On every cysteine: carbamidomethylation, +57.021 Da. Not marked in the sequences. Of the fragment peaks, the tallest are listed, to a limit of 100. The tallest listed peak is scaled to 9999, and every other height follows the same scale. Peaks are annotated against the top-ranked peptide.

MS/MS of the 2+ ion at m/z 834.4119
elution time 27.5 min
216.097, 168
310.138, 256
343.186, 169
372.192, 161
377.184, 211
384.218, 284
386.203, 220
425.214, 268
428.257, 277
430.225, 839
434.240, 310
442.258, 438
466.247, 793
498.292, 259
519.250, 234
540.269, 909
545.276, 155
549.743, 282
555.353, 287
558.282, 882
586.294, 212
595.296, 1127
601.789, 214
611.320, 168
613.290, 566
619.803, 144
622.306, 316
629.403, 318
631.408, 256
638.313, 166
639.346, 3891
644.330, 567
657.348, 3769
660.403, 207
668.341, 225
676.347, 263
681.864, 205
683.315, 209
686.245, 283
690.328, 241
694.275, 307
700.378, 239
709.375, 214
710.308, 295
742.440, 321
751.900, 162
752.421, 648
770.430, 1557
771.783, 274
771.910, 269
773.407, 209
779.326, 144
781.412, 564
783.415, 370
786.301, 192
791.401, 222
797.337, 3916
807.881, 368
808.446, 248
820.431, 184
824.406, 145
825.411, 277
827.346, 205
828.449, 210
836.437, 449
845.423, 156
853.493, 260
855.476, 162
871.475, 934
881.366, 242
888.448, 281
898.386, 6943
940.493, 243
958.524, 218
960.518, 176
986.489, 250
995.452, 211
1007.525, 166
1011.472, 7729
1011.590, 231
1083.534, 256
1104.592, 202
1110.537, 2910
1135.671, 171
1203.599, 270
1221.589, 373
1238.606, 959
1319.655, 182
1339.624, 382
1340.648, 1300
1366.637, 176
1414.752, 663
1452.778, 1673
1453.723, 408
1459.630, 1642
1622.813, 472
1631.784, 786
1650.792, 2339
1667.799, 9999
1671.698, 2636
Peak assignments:
466.247	y3 +YQR
710.308	y5 +DE
797.337	y6 +S
898.386	y7 +T
1011.472	y8 +L
1110.537	y9 +V
1238.606	y10 +Q
619.803	y10++
1339.624	y11 +T
216.097	b2 +SQ
430.225	b4 +LT
558.282	b5 +Q
657.348	b6 +V
770.430	b7 +L
871.475	b8 +T
958.524	b9 +S
779.326	y6-H2O
881.366	y7-NH3
1221.589	y10-NH3
540.269	b5-H2O
639.346	b6-H2O
752.421	b7-H2O
853.493	b8-H2O
940.493	b9-H2O
742.440	a7
825.411	p-H2O++
Proposed sequence: SQLTQVLTSDEYQR
Est. probability: 99%
Other contenders: none found
Molecular formula: C70H114N20O27
Monoisotopic mass: 1666.8162 Da
Intensity explained: 50%
Bonds covered: 9 of 13
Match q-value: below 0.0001
Taxon: Periconia digitata
Precursor neutral mass: 1666.809 Da
Order taken from the database: S1-Q2, D10-E11, Y12-R14

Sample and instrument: Sample: Periconia digitata. The sample: strain: Y3 (CNCM I-4278); material: mycelium. Proteins were digested with trypsin. For these measurements the instrument was timsTOF Pro.